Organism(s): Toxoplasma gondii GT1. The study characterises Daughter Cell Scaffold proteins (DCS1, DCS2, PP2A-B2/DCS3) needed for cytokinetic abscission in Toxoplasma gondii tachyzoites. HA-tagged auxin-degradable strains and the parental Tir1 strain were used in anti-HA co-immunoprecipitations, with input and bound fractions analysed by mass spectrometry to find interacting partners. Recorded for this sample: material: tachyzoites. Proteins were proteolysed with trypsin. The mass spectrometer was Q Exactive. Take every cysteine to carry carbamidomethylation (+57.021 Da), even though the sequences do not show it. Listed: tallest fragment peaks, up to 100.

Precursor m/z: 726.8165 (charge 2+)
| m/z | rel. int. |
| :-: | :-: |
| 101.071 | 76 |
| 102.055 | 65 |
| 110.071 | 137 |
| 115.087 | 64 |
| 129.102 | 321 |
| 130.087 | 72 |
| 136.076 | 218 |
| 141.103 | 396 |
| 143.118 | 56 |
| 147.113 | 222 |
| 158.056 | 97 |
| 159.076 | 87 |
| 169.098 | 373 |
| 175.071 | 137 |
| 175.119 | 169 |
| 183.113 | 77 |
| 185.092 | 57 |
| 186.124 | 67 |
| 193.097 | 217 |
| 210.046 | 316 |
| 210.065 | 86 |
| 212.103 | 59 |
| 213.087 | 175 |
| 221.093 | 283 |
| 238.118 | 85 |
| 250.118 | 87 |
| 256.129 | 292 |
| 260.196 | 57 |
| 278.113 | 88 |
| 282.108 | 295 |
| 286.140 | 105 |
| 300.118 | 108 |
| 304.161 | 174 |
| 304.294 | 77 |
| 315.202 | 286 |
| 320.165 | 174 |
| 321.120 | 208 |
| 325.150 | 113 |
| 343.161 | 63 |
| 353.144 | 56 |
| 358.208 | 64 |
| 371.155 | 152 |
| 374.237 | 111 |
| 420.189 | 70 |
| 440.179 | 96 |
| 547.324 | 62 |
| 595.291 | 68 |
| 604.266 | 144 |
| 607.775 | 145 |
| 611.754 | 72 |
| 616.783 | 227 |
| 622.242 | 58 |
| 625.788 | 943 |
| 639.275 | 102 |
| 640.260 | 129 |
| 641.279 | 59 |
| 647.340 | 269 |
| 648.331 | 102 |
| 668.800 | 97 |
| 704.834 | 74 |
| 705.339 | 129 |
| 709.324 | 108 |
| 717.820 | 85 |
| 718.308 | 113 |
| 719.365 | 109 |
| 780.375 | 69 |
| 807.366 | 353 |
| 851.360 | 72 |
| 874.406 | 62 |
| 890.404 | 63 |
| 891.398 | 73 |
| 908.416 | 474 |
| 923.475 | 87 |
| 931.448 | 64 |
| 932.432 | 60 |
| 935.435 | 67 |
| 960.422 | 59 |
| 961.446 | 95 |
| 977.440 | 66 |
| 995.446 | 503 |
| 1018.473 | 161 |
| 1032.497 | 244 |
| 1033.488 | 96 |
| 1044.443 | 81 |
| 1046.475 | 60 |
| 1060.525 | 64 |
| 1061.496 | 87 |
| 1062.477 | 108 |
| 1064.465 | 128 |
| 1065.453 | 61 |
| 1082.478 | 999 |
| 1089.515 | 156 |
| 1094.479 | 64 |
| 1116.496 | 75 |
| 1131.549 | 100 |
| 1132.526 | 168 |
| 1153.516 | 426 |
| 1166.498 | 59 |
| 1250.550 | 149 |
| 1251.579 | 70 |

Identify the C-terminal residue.
Lysine, i.e. K.

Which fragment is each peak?
immonium E = 102.055, y1-H2O+ = 129.102, y1-NH3+ = 130.087, int(PA-CO) = 141.103, y1+ = 147.113, int(AS) = 159.076, int(PA) = 169.098, a2+ = 175.071, int(SP) = 185.092, int(SPA-H2O) = 238.118, int(SPA) = 256.129, y2+ = 260.196, b3-H2O+ = 282.108, b3+ = 300.118, a4+ = 343.161, b4-H2O+ = 353.144, b4+ = 371.155, y3+ = 374.237, b5-H2O+ = 440.179, y12-H2O++ = 616.783, y12++ = 625.788, y6+ = 647.340, prec-NH3++ = 718.308, y7+ = 807.366, y8-H2O+ = 890.404, y8+ = 908.416, y9-H2O+ = 977.440, y9+ = 995.446, y10-H2O+ = 1064.465, y10-NH3+ = 1065.453, y10+ = 1082.478, y11+ = 1153.516

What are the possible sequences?
DSPASSTCGSENLK (very strong)